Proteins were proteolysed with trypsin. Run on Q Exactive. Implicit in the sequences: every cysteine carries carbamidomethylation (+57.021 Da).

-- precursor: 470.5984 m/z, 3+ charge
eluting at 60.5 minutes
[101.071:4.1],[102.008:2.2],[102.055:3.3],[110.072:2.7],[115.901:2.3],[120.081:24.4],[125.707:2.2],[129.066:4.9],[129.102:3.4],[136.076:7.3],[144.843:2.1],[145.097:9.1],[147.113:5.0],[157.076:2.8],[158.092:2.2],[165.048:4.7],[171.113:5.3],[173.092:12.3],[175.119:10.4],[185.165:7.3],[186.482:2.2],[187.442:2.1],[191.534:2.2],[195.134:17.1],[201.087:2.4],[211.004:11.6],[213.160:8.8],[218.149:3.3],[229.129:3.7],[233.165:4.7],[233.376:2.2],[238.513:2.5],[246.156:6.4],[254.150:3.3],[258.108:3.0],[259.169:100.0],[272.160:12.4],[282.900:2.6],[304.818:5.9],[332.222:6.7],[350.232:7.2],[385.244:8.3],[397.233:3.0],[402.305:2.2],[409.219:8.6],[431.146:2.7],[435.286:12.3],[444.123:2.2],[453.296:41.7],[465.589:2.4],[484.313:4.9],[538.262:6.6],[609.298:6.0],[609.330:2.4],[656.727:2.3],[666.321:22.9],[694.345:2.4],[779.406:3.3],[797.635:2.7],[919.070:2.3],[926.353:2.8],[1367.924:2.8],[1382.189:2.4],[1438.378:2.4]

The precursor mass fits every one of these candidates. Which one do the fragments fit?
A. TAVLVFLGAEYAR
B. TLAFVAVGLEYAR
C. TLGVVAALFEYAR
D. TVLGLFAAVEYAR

Select A (TAVLVFLGAEYAR).

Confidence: very strong, 99%
Interpreted peaks:
y1 175.119
y2 246.156
y3 409.219
y4 538.262
y5 609.298
y6 666.321
y7 779.406
b2 173.092
b3 272.160
b4 385.244
b5 484.313
y1-NH3 158.092
y2-NH3 229.129
b3-H2O 254.150
a2 145.097
int. GAE 258.108
immonium E 102.055
immonium F 120.081
immonium Y 136.076